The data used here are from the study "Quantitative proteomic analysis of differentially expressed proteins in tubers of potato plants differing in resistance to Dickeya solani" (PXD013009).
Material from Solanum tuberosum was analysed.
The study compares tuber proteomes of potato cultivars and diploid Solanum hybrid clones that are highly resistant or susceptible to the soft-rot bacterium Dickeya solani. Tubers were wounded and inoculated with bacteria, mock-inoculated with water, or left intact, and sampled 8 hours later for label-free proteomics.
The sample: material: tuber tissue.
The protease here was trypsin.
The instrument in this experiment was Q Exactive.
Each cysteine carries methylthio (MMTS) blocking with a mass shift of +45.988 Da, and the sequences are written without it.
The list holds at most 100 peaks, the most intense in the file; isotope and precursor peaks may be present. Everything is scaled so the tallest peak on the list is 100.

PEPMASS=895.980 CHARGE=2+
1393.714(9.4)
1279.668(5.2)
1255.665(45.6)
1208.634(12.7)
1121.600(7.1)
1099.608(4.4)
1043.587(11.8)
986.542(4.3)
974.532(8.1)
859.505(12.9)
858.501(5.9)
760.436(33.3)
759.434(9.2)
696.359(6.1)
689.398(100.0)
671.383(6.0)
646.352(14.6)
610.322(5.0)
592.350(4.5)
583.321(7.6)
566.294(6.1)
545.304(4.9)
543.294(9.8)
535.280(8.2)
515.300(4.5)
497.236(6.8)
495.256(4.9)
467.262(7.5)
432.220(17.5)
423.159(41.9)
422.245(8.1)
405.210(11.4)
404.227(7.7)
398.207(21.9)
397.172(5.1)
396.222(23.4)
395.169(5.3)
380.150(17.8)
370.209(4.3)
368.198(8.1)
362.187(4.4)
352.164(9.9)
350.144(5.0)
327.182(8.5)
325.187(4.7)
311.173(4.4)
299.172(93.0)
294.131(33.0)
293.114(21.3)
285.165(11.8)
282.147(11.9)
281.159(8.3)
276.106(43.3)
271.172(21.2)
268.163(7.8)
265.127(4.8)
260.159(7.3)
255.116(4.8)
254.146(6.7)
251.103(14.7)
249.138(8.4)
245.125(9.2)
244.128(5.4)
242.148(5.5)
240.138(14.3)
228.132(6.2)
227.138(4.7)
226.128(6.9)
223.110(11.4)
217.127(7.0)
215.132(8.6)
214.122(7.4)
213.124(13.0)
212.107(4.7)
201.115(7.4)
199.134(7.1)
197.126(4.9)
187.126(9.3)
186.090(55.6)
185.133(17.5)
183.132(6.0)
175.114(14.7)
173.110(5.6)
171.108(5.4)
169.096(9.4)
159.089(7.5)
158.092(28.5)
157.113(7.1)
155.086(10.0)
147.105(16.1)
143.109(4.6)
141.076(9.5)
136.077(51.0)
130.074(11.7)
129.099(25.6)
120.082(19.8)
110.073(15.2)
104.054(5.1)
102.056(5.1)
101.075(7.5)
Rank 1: NALVNASFDVAPGLQFK
ID confidence: strong, 90%
Runners-up: n/a
Chemical formula: C82H127N21O24
Calculated mass: 1789.9363 Da
Cleavages seen: 12 of 16
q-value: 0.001
Observed mass: 1789.945 Da
Stretches of unproven order: N1-A2, G13-L14, Q15-K17
Fragment matches: 689.40 y(6)+, 299.17 b(3)+, 186.09 b(2)+, 760.44 y(7)+, 158.09 a(2)+, 396.22 PGLQ internal, 120.08 imm F, 859.51 y(8)+, 1208.63 y(11)+, 282.15 b(3)-NH3+, 405.21 y(3)-NH3+, 543.29 PGLQF internal, 1393.71 y(13)+, 281.16 b(3)-H2O+, 422.25 y(3)+, 974.53 y(9)+, 404.23 y(3)-H2O+, 583.32 b(6)+, 1121.60 y(10)+, 566.29 b(6)-NH3+, 1279.67 y(12)+, 495.26 b(5)-NH3+, 325.19 VAPG internal, 592.35 y(5)+